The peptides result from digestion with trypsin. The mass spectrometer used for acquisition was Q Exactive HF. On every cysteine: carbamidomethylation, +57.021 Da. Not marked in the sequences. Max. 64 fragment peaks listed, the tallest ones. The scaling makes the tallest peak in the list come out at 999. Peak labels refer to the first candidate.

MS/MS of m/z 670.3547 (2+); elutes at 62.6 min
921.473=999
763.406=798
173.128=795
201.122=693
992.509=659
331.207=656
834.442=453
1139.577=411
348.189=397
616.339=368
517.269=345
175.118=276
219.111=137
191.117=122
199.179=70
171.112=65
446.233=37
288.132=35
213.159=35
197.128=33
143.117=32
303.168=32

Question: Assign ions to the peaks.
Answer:
143.117 → int(VA-CO)
171.112 → int(VA)
173.128 → a2
175.118 → y1
191.117 → int(FA-CO)
201.122 → b2
219.111 → int(FA)
331.207 → y3
348.189 → b3
446.233 → y4
517.269 → y5
616.339 → y6
763.406 → y7
834.442 → y8
921.473 → y9
992.509 → y10
1139.577 → y11

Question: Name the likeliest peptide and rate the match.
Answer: SLFASAFVADGVR
Match confidence: 0.99
Alternative assignments: n/a

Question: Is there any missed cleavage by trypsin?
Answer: No missed cleavages.

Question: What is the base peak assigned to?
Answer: The peak at m/z 921.473 belongs to y9, i.e. the last 9 residues (SAFVADGVR), charge 1+.

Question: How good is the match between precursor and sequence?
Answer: Against the calculated m/z of 670.3539, the error is +1.2 ppm.

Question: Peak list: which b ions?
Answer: b2 and b3.